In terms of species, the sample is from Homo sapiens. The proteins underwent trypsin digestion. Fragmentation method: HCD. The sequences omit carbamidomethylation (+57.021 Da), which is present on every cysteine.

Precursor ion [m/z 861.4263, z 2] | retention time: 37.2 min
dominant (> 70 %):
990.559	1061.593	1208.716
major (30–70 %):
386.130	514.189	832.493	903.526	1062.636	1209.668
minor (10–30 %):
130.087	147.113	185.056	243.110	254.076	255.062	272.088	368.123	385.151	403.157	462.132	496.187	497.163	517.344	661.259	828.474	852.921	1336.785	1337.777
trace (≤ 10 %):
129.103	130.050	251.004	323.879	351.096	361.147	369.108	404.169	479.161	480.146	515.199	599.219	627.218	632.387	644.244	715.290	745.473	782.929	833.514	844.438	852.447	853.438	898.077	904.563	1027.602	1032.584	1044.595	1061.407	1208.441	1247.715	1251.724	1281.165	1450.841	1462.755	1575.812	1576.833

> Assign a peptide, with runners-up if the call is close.
(ac)-DNNQFASASLDRTIK - almost certain, 99%

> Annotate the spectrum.
129.10 y1-H2O; 130.05 a1; 130.09 y1-NH3; 147.11 y1; 243.11 NQ internal; 254.08 b2-H2O; 255.06 b2-NH3; 272.09 b2; 368.12 b3-H2O; 369.11 b3-NH3; 386.13 b3; 497.16 b4-NH3; 514.19 b4; 517.34 y4; 661.26 b5; 832.49 y7; 852.92 precursor-NH3++; 903.53 y8; 990.56 y9; 1061.59 y10

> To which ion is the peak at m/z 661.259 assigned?
Peak m/z 661.259 -> b5: the first 5 residues (DNNQF), charge 1+.

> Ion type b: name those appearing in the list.
b2, b3, b4 and b5.

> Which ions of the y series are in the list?
y1, y4, y7, y8, y9 and y10.